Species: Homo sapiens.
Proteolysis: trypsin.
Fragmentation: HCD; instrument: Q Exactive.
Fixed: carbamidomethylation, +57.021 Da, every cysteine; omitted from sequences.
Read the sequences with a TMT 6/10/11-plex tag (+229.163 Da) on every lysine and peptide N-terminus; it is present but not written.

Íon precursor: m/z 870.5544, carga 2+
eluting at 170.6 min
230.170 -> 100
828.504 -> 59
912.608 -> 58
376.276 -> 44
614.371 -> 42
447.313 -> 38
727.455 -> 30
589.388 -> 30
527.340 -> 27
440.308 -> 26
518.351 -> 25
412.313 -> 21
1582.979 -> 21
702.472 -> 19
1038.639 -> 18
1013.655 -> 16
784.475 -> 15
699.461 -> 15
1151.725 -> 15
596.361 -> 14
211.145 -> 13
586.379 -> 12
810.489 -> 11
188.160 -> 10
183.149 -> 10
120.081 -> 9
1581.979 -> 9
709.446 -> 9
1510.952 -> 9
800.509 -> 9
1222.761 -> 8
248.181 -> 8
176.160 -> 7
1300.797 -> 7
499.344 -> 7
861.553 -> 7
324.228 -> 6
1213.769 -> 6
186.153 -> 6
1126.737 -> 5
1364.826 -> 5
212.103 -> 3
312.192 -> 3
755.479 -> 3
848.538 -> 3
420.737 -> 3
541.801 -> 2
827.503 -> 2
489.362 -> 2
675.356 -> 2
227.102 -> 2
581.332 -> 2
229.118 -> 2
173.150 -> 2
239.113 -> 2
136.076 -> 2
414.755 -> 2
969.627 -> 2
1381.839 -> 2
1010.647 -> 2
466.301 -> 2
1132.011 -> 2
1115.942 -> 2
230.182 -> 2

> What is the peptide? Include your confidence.
PLSSLTPLIAAAK
Confidence: 99%

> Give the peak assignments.
376.276 = y1, 447.313 = y2, 518.351 = y3, 589.388 = y4, 702.472 = y5, 912.608 = y7, 1013.655 = y8, 1126.737 = y9, 1213.769 = y10, 1300.797 = y11, 440.308 = b2, 527.340 = b3, 614.371 = b4, 727.455 = b5, 828.504 = b6, 1038.639 = b8, 1151.725 = b9, 1222.761 = b10, 1364.826 = b12, 596.361 = b4-H2O, 709.446 = b5-H2O, 810.489 = b6-H2O, 412.313 = a2, 499.344 = a3, 586.379 = a4, 699.461 = a5, 800.509 = a6, 1010.647 = a8, 861.553 = prec-H2O++, 183.149 = internal PL-CO, 211.145 = internal PL, 312.192 = internal LTP, 324.228 = internal PLI, 466.301 = internal PLIAA, 230.170 = whole tag

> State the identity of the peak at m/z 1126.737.
m/z 1126.737, ion y9, the last 9 residues (LTPLIAAAK), charge 1+.

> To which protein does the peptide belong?
Serine/threonine-protein kinase PAK 1 (PAK1, Q13153), residues 526 to 538.

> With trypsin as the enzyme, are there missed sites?
No, none.

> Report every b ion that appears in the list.
b2, b3, b4, b5, b6, b8, b9, b10 and b12.